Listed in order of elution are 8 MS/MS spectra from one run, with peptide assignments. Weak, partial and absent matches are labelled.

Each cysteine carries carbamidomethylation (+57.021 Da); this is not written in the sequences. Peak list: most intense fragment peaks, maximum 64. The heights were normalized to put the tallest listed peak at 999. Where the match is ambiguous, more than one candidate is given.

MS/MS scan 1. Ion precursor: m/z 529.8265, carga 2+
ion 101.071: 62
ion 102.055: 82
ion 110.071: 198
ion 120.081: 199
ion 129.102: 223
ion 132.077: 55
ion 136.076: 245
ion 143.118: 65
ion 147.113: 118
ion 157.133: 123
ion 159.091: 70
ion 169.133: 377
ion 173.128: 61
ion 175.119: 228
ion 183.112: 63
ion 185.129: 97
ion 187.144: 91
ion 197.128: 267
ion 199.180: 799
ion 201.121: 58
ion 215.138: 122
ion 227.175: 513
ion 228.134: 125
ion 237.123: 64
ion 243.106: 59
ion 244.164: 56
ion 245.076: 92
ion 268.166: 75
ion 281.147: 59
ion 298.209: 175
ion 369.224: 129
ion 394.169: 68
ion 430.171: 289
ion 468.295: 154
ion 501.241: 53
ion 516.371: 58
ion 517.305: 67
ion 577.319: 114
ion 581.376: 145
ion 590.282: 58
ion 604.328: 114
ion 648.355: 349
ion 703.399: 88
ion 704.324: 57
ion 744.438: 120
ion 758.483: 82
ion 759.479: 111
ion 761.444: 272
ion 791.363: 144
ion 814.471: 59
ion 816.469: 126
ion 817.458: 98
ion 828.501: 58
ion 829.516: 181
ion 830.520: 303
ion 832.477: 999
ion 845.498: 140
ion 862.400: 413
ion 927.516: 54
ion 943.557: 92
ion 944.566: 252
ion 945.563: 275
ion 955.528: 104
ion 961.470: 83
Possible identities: {"ILALATETVK": "high"}
Explained intensity: 38%
Peak identities:
ion 101.071: 62 none
ion 102.055: 82 immonium E
ion 110.071: 198 none
ion 120.081: 199 none
ion 129.102: 223 y1-H2O
ion 132.077: 55 none
ion 136.076: 245 none
ion 143.118: 65 none
ion 147.113: 118 y1
ion 157.133: 123 none
ion 159.091: 70 none
ion 169.133: 377 none
ion 173.128: 61 none
ion 175.119: 228 none
ion 183.112: 63 none
ion 185.129: 97 none
ion 187.144: 91 none
ion 197.128: 267 none
ion 199.180: 799 a2
ion 201.121: 58 none
ion 215.138: 122 none
ion 227.175: 513 b2
ion 228.134: 125 none
ion 237.123: 64 none
ion 243.106: 59 none
ion 244.164: 56 none
ion 245.076: 92 none
ion 268.166: 75 none
ion 281.147: 59 none
ion 298.209: 175 b3
ion 369.224: 129 none
ion 394.169: 68 none
ion 430.171: 289 none
ion 468.295: 154 none
ion 501.241: 53 none
ion 516.371: 58 none
ion 517.305: 67 none
ion 577.319: 114 y5
ion 581.376: 145 none
ion 590.282: 58 none
ion 604.328: 114 none
ion 648.355: 349 y6
ion 703.399: 88 none
ion 704.324: 57 none
ion 744.438: 120 none
ion 758.483: 82 none
ion 759.479: 111 none
ion 761.444: 272 y7
ion 791.363: 144 none
ion 814.471: 59 y8-H2O
ion 816.469: 126 none
ion 817.458: 98 none
ion 828.501: 58 none
ion 829.516: 181 none
ion 830.520: 303 none
ion 832.477: 999 y8
ion 845.498: 140 none
ion 862.400: 413 none
ion 927.516: 54 none
ion 943.557: 92 none
ion 944.566: 252 none
ion 945.563: 275 y9
ion 955.528: 104 none
ion 961.470: 83 none
Likely co-fragmented peptide: LTTYIVPPR [z=2] - y1 175.119, b2 215.138, y3 369.224, y4 468.295, y5 581.376, y6 744.438

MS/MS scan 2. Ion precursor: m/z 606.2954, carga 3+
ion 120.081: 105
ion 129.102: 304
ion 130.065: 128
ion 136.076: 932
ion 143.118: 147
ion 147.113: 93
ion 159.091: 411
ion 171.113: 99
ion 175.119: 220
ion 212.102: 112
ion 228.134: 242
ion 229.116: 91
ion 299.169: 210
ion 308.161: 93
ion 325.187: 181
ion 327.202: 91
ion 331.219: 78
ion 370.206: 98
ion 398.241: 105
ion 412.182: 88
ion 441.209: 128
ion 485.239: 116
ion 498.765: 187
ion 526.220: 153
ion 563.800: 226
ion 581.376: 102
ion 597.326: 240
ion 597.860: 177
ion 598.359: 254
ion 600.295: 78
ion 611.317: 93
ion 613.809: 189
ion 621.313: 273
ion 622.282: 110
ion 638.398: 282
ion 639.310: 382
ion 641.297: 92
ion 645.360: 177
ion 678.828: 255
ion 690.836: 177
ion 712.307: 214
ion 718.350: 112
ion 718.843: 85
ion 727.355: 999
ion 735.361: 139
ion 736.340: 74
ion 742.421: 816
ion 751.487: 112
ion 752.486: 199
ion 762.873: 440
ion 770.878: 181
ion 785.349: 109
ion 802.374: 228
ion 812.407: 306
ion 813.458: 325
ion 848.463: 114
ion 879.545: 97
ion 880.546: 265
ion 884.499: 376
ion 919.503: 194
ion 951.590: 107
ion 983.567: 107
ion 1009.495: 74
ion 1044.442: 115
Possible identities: {"AVIGHAVAEAWNAGCYK": "fairly high"}
Explained intensity: 19%
Peak identities:
ion 120.081: 105 none
ion 129.102: 304 y1-H2O
ion 130.065: 128 none
ion 136.076: 932 immonium Y
ion 143.118: 147 a2
ion 147.113: 93 y1
ion 159.091: 411 immonium W
ion 171.113: 99 b2
ion 175.119: 220 none
ion 212.102: 112 none
ion 228.134: 242 none
ion 229.116: 91 none
ion 299.169: 210 none
ion 308.161: 93 none
ion 325.187: 181 none
ion 327.202: 91 none
ion 331.219: 78 none
ion 370.206: 98 none
ion 398.241: 105 none
ion 412.182: 88 none
ion 441.209: 128 none
ion 485.239: 116 none
ion 498.765: 187 none
ion 526.220: 153 none
ion 563.800: 226 none
ion 581.376: 102 none
ion 597.326: 240 none
ion 597.860: 177 none
ion 598.359: 254 none
ion 600.295: 78 prec-H2O^3
ion 611.317: 93 none
ion 613.809: 189 none
ion 621.313: 273 none
ion 622.282: 110 none
ion 638.398: 282 none
ion 639.310: 382 none
ion 641.297: 92 none
ion 645.360: 177 none
ion 678.828: 255 none
ion 690.836: 177 none
ion 712.307: 214 y6
ion 718.350: 112 none
ion 718.843: 85 none
ion 727.355: 999 none
ion 735.361: 139 none
ion 736.340: 74 none
ion 742.421: 816 none
ion 751.487: 112 none
ion 752.486: 199 none
ion 762.873: 440 none
ion 770.878: 181 none
ion 785.349: 109 none
ion 802.374: 228 none
ion 812.407: 306 none
ion 813.458: 325 none
ion 848.463: 114 b9
ion 879.545: 97 none
ion 880.546: 265 none
ion 884.499: 376 none
ion 919.503: 194 b10
ion 951.590: 107 none
ion 983.567: 107 none
ion 1009.495: 74 none
ion 1044.442: 115 none
Likely co-fragmented peptide: NPAENIYVAPDDTISIDHERR [z=4] - y1 175.119, b2 212.102, y2 331.219, b4 412.182, y4 597.326, b6 639.310, b7 802.374

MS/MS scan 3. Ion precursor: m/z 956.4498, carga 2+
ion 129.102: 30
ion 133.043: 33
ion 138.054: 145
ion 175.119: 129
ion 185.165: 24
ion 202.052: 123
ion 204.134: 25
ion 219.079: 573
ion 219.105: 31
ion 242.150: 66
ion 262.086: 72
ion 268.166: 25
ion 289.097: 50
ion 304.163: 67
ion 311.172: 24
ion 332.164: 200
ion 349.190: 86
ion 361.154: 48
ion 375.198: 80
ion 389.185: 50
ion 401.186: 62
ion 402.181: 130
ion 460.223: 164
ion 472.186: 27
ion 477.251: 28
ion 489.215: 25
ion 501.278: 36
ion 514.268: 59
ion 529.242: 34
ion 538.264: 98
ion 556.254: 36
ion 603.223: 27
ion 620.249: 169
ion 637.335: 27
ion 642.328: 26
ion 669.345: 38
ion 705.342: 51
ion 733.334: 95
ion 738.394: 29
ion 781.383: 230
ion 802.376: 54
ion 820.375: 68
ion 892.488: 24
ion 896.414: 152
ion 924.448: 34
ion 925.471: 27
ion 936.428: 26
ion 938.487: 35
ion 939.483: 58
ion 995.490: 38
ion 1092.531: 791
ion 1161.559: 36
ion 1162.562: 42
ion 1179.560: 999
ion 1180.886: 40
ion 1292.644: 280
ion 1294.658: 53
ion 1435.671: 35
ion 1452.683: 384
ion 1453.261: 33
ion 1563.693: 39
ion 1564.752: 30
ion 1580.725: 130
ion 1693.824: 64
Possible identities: {"AM(+15.99)IQCISPVDGSVYAER": "high"}
Explained intensity: 81%
Peak identities:
ion 129.102: 30 none
ion 133.043: 33 immonium C(cam)
ion 138.054: 145 none
ion 175.119: 129 y1
ion 185.165: 24 none
ion 202.052: 123 none
ion 204.134: 25 none
ion 219.079: 573 b2
ion 219.105: 31 none
ion 242.150: 66 int(IQ)
ion 262.086: 72 none
ion 268.166: 25 b3-CH4SO
ion 289.097: 50 int(QC)
ion 304.163: 67 y2
ion 311.172: 24 none
ion 332.164: 200 b3
ion 349.190: 86 none
ion 361.154: 48 int(CIS)
ion 375.198: 80 y3
ion 389.185: 50 int(M(+15.99)IQ)
ion 401.186: 62 none
ion 402.181: 130 int(IQC)
ion 460.223: 164 b4
ion 472.186: 27 none
ion 477.251: 28 none
ion 489.215: 25 int(QCIS)
ion 501.278: 36 none
ion 514.268: 59 none
ion 529.242: 34 none
ion 538.264: 98 y4
ion 556.254: 36 b5-CH4SO
ion 603.223: 27 b5-NH3
ion 620.249: 169 b5
ion 637.335: 27 y5
ion 642.328: 26 none
ion 669.345: 38 none
ion 705.342: 51 a6
ion 733.334: 95 b6
ion 738.394: 29 none
ion 781.383: 230 y7
ion 802.376: 54 none
ion 820.375: 68 b7
ion 892.488: 24 none
ion 896.414: 152 y8
ion 924.448: 34 prec-CH4SO^2
ion 925.471: 27 none
ion 936.428: 26 none
ion 938.487: 35 none
ion 939.483: 58 none
ion 995.490: 38 y9
ion 1092.531: 791 y10
ion 1161.559: 36 y11-H2O
ion 1162.562: 42 y11-H2O M+1
ion 1179.560: 999 y11
ion 1180.886: 40 none
ion 1292.644: 280 y12
ion 1294.658: 53 none
ion 1435.671: 35 y13-NH3
ion 1452.683: 384 y13
ion 1453.261: 33 none
ion 1563.693: 39 y14-NH3
ion 1564.752: 30 none
ion 1580.725: 130 y14
ion 1693.824: 64 y15

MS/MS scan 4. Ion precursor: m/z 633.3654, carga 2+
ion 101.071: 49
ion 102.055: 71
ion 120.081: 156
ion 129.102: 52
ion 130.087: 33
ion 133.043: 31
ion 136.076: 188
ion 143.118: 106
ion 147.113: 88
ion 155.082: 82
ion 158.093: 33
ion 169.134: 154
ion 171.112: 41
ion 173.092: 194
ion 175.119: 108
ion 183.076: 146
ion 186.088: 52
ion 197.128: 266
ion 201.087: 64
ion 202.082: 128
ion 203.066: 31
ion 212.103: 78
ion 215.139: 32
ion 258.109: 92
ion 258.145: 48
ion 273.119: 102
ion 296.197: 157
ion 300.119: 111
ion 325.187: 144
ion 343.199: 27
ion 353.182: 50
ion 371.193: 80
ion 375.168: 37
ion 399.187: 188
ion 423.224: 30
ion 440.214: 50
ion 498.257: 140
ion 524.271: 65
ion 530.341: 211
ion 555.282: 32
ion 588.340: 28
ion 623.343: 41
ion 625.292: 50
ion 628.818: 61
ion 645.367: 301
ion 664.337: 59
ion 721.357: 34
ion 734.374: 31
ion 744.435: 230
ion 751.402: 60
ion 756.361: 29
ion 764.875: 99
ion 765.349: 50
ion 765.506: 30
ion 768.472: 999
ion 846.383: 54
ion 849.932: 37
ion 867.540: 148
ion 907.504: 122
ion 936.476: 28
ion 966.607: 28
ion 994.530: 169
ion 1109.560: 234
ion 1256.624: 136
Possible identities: {"SDPVVPVIANVR": "fairly high"}
Explained intensity: 29%
Peak identities:
ion 101.071: 49 none
ion 102.055: 71 none
ion 120.081: 156 none
ion 129.102: 52 none
ion 130.087: 33 none
ion 133.043: 31 none
ion 136.076: 188 none
ion 143.118: 106 none
ion 147.113: 88 none
ion 155.082: 82 none
ion 158.093: 33 y1-NH3
ion 169.134: 154 none
ion 171.112: 41 none
ion 173.092: 194 none
ion 175.119: 108 y1
ion 183.076: 146 none
ion 186.088: 52 none
ion 197.128: 266 none
ion 201.087: 64 none
ion 202.082: 128 none
ion 203.066: 31 b2
ion 212.103: 78 none
ion 215.139: 32 none
ion 258.109: 92 none
ion 258.145: 48 none
ion 273.119: 102 none
ion 296.197: 157 int(PVV)
ion 300.119: 111 b3
ion 325.187: 144 none
ion 343.199: 27 none
ion 353.182: 50 none
ion 371.193: 80 none
ion 375.168: 37 none
ion 399.187: 188 b4
ion 423.224: 30 none
ion 440.214: 50 none
ion 498.257: 140 b5
ion 524.271: 65 none
ion 530.341: 211 none
ion 555.282: 32 none
ion 588.340: 28 none
ion 623.343: 41 none
ion 625.292: 50 none
ion 628.818: 61 none
ion 645.367: 301 none
ion 664.337: 59 none
ion 721.357: 34 none
ion 734.374: 31 none
ion 744.435: 230 none
ion 751.402: 60 none
ion 756.361: 29 none
ion 764.875: 99 none
ion 765.349: 50 none
ion 765.506: 30 none
ion 768.472: 999 y7
ion 846.383: 54 none
ion 849.932: 37 none
ion 867.540: 148 y8
ion 907.504: 122 none
ion 936.476: 28 none
ion 966.607: 28 y9
ion 994.530: 169 none
ion 1109.560: 234 none
ion 1256.624: 136 none
Likely co-fragmented peptide: EAGLSNAFDSYVDGAVKR [z=3] - b2 201.087, b3 258.109, b4 371.193, y5 530.341, y6 645.367, y7 744.435, y8 907.504, y9 994.530, y10 1109.560, y11 1256.624

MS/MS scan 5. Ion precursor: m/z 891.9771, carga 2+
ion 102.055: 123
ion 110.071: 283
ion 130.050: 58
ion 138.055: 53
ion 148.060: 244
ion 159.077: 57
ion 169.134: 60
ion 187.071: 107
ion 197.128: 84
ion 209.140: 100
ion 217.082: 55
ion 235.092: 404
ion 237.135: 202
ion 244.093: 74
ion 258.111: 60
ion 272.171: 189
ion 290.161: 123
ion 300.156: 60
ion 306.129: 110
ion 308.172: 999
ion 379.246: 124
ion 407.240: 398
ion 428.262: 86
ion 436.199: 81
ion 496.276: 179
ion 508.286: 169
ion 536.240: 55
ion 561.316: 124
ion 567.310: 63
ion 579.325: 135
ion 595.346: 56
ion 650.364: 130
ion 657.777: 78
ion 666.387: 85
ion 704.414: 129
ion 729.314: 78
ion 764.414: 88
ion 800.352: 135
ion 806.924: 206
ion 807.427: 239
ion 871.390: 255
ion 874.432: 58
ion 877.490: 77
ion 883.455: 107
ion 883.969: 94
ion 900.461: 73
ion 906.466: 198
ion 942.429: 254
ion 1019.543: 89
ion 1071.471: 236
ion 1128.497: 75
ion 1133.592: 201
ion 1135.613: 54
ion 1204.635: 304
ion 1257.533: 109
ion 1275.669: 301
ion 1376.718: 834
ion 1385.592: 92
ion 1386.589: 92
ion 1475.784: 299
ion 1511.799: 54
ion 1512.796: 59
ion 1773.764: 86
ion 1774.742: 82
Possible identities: {"AVHVTAANISDYLGVPR": "high"}
Explained intensity: 63%
Peak identities:
ion 102.055: 123 none
ion 110.071: 283 immonium H
ion 130.050: 58 none
ion 138.055: 53 none
ion 148.060: 244 none
ion 159.077: 57 none
ion 169.134: 60 int(VP-CO)
ion 187.071: 107 none
ion 197.128: 84 int(VP)
ion 209.140: 100 int(VH-CO)
ion 217.082: 55 none
ion 235.092: 404 none
ion 237.135: 202 int(VH)
ion 244.093: 74 none
ion 258.111: 60 none
ion 272.171: 189 y2
ion 290.161: 123 b3-H2O
ion 300.156: 60 none
ion 306.129: 110 none
ion 308.172: 999 b3
ion 379.246: 124 a4
ion 407.240: 398 b4
ion 428.262: 86 y4
ion 436.199: 81 none
ion 496.276: 179 none
ion 508.286: 169 b5
ion 536.240: 55 none
ion 561.316: 124 b6-H2O
ion 567.310: 63 none
ion 579.325: 135 b6
ion 595.346: 56 none
ion 650.364: 130 b7
ion 657.777: 78 none
ion 666.387: 85 none
ion 704.414: 129 y6
ion 729.314: 78 none
ion 764.414: 88 b8
ion 800.352: 135 none
ion 806.924: 206 y15^2
ion 807.427: 239 y15^2 M+1
ion 871.390: 255 none
ion 874.432: 58 none
ion 877.490: 77 b9
ion 883.455: 107 prec-NH3^2
ion 883.969: 94 none
ion 900.461: 73 none
ion 906.466: 198 y8
ion 942.429: 254 none
ion 1019.543: 89 y9
ion 1071.471: 236 none
ion 1128.497: 75 none
ion 1133.592: 201 y10
ion 1135.613: 54 none
ion 1204.635: 304 y11
ion 1257.533: 109 none
ion 1275.669: 301 y12
ion 1376.718: 834 y13
ion 1385.592: 92 none
ion 1386.589: 92 none
ion 1475.784: 299 y14
ion 1511.799: 54 b15
ion 1512.796: 59 b15 M+1
ion 1773.764: 86 none
ion 1774.742: 82 none
Likely co-fragmented peptide: RGAEGEEAAAEGEGASTEAPVLADVASE [z=3] - y1 148.060, y2 235.092, y3 306.129, b7 729.314, b8 800.352, b9 871.390, y9 900.461, b10 942.429, b11 1071.471, b12 1128.497, b13 1257.533, b15 1385.592

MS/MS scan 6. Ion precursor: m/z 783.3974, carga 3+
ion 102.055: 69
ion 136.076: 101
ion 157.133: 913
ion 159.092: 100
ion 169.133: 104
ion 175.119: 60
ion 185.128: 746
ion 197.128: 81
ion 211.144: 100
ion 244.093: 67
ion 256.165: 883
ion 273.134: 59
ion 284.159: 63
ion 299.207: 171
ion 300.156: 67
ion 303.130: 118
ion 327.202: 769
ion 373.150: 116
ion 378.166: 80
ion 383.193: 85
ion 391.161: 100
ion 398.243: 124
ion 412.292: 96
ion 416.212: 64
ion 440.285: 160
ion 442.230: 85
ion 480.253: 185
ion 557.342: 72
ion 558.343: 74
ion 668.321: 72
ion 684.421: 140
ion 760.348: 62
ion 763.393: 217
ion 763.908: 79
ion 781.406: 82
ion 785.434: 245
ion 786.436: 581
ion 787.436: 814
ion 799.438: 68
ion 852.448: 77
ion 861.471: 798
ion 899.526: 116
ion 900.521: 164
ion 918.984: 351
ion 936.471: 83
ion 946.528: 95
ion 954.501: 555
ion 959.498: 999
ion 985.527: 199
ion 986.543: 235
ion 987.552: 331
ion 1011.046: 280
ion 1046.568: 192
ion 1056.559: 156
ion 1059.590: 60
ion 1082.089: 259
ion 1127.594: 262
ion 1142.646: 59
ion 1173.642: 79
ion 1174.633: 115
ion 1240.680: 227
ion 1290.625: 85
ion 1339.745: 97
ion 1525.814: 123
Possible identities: {"SSGAISAFGLGVNEVPVCLDVTR": "low"}
Peak identities:
ion 102.055: 69 immonium E
ion 136.076: 101 none
ion 157.133: 913 none
ion 159.092: 100 none
ion 169.133: 104 none
ion 175.119: 60 y1
ion 185.128: 746 none
ion 197.128: 81 none
ion 211.144: 100 none
ion 244.093: 67 none
ion 256.165: 883 none
ion 273.134: 59 none
ion 284.159: 63 none
ion 299.207: 171 none
ion 300.156: 67 none
ion 303.130: 118 b4
ion 327.202: 769 none
ion 373.150: 116 none
ion 378.166: 80 none
ion 383.193: 85 none
ion 391.161: 100 none
ion 398.243: 124 none
ion 412.292: 96 none
ion 416.212: 64 b5
ion 440.285: 160 none
ion 442.230: 85 none
ion 480.253: 185 y8^2
ion 557.342: 72 none
ion 558.343: 74 none
ion 668.321: 72 none
ion 684.421: 140 none
ion 760.348: 62 none
ion 763.393: 217 none
ion 763.908: 79 none
ion 781.406: 82 none
ion 785.434: 245 none
ion 786.436: 581 none
ion 787.436: 814 none
ion 799.438: 68 none
ion 852.448: 77 none
ion 861.471: 798 none
ion 899.526: 116 none
ion 900.521: 164 none
ion 918.984: 351 none
ion 936.471: 83 none
ion 946.528: 95 none
ion 954.501: 555 none
ion 959.498: 999 y8
ion 985.527: 199 none
ion 986.543: 235 none
ion 987.552: 331 none
ion 1011.046: 280 none
ion 1046.568: 192 none
ion 1056.559: 156 none
ion 1059.590: 60 none
ion 1082.089: 259 none
ion 1127.594: 262 none
ion 1142.646: 59 none
ion 1173.642: 79 none
ion 1174.633: 115 none
ion 1240.680: 227 none
ion 1290.625: 85 b14
ion 1339.745: 97 none
ion 1525.814: 123 none
Likely co-fragmented peptide: AIAALADPVGEVIAAWDRPNGLK [z=3] - b2 185.128, b3 256.165, b4 327.202, b5 440.285, y7 799.438, y8 985.527, y9 1056.559, y10 1127.594, y11 1240.680, y12 1339.745, y14 1525.814

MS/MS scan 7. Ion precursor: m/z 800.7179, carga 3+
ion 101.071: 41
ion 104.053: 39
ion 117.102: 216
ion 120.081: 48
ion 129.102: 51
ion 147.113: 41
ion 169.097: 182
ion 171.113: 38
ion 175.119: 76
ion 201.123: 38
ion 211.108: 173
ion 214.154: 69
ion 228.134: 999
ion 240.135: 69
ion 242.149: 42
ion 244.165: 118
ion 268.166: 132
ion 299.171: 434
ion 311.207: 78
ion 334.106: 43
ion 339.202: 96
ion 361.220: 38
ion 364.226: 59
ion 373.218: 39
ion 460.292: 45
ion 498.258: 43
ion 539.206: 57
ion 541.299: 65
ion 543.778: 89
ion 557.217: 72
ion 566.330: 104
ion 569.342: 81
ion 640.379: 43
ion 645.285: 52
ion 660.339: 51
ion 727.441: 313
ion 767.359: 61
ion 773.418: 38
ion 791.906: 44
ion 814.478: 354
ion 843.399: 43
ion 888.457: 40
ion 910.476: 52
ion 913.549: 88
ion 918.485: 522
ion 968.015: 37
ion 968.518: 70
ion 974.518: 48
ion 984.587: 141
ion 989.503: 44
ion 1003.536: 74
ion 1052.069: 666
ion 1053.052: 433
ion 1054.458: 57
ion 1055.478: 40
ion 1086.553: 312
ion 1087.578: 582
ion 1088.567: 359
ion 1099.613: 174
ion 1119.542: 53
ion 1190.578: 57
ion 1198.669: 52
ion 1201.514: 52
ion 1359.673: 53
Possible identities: {"TDGPDAPITADM(+15.99)LPTDLGDMLPK": "fairly high"}
Explained intensity: 13%
Peak identities:
ion 101.071: 41 none
ion 104.053: 39 immonium M
ion 117.102: 216 none
ion 120.081: 48 none
ion 129.102: 51 y1-H2O
ion 147.113: 41 y1
ion 169.097: 182 none
ion 171.113: 38 none
ion 175.119: 76 none
ion 201.123: 38 none
ion 211.108: 173 none
ion 214.154: 69 none
ion 228.134: 999 none
ion 240.135: 69 none
ion 242.149: 42 none
ion 244.165: 118 y2
ion 268.166: 132 none
ion 299.171: 434 none
ion 311.207: 78 none
ion 334.106: 43 none
ion 339.202: 96 none
ion 361.220: 38 none
ion 364.226: 59 none
ion 373.218: 39 none
ion 460.292: 45 none
ion 498.258: 43 none
ion 539.206: 57 b6-H2O
ion 541.299: 65 none
ion 543.778: 89 y10^2
ion 557.217: 72 b6
ion 566.330: 104 none
ion 569.342: 81 none
ion 640.379: 43 none
ion 645.285: 52 none
ion 660.339: 51 y6
ion 727.441: 313 none
ion 767.359: 61 b8
ion 773.418: 38 y7
ion 791.906: 44 none
ion 814.478: 354 none
ion 843.399: 43 none
ion 888.457: 40 y8
ion 910.476: 52 none
ion 913.549: 88 none
ion 918.485: 522 none
ion 968.015: 37 none
ion 968.518: 70 none
ion 974.518: 48 none
ion 984.587: 141 none
ion 989.503: 44 y9
ion 1003.536: 74 none
ion 1052.069: 666 none
ion 1053.052: 433 none
ion 1054.458: 57 b11
ion 1055.478: 40 none
ion 1086.553: 312 y10
ion 1087.578: 582 none
ion 1088.567: 359 none
ion 1099.613: 174 none
ion 1119.542: 53 none
ion 1190.578: 57 none
ion 1198.669: 52 none
ion 1201.514: 52 b12
ion 1359.673: 53 none

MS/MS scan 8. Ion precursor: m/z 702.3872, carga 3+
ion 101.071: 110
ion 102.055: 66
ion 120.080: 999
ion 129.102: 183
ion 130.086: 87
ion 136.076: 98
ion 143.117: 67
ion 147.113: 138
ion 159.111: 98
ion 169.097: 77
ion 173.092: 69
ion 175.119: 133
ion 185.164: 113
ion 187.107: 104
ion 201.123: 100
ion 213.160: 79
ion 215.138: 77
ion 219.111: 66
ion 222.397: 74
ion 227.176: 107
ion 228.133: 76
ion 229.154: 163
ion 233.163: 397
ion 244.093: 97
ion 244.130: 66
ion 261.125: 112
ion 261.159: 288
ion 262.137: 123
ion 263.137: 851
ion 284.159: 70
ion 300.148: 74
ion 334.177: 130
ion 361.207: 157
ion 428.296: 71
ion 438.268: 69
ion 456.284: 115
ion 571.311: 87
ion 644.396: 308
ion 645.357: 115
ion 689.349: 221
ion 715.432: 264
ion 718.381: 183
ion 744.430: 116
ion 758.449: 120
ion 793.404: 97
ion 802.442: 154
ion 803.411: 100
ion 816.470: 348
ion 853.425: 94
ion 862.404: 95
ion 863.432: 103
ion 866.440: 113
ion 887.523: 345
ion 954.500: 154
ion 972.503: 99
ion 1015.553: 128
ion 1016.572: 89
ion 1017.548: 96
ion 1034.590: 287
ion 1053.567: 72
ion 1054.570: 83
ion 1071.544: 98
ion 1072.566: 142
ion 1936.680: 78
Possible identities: {"FLLGEEPVSVFATAAVLVDK": "high"}
Explained intensity: 60%
Peak identities:
ion 101.071: 110 none
ion 102.055: 66 immonium E
ion 120.080: 999 immonium F
ion 129.102: 183 y1-H2O
ion 130.086: 87 y1-NH3
ion 136.076: 98 none
ion 143.117: 67 none
ion 147.113: 138 y1
ion 159.111: 98 int(VS-CO)
ion 169.097: 77 int(VS-H2O)
ion 173.092: 69 int(AT)
ion 175.119: 133 none
ion 185.164: 113 int(VL-CO)
ion 187.107: 104 int(VS)
ion 201.123: 100 none
ion 213.160: 79 int(VL)
ion 215.138: 77 none
ion 219.111: 66 int(FA)
ion 222.397: 74 none
ion 227.176: 107 int(LL)
ion 228.133: 76 none
ion 229.154: 163 none
ion 233.163: 397 a2
ion 244.093: 97 none
ion 244.130: 66 y2-H2O
ion 261.125: 112 none
ion 261.159: 288 b2
ion 262.137: 123 y2
ion 263.137: 851 none
ion 284.159: 70 int(PVS)
ion 300.148: 74 none
ion 334.177: 130 int(SVF)
ion 361.207: 157 y3
ion 428.296: 71 none
ion 438.268: 69 none
ion 456.284: 115 y4-H2O
ion 571.311: 87 none
ion 644.396: 308 y6
ion 645.357: 115 none
ion 689.349: 221 b6
ion 715.432: 264 y7
ion 718.381: 183 none
ion 744.430: 116 none
ion 758.449: 120 none
ion 793.404: 97 none
ion 802.442: 154 none
ion 803.411: 100 none
ion 816.470: 348 y8
ion 853.425: 94 none
ion 862.404: 95 none
ion 863.432: 103 none
ion 866.440: 113 none
ion 887.523: 345 y9
ion 954.500: 154 b9-H2O
ion 972.503: 99 b9
ion 1015.553: 128 none
ion 1016.572: 89 y10-H2O
ion 1017.548: 96 y10-NH3
ion 1034.590: 287 y10
ion 1053.567: 72 b10-H2O
ion 1054.570: 83 b10-H2O M+1
ion 1071.544: 98 none
ion 1072.566: 142 none
ion 1936.680: 78 none

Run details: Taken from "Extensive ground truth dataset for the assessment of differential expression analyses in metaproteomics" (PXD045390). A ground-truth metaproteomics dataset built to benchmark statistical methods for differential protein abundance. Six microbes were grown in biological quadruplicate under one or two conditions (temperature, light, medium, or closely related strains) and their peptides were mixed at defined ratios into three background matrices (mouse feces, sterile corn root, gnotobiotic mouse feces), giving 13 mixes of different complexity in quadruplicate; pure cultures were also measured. Protein digestion was performed with trypsin. Tandem mass spectra were obtained on Orbitrap Exploris 480 by means of HCD fragmentation.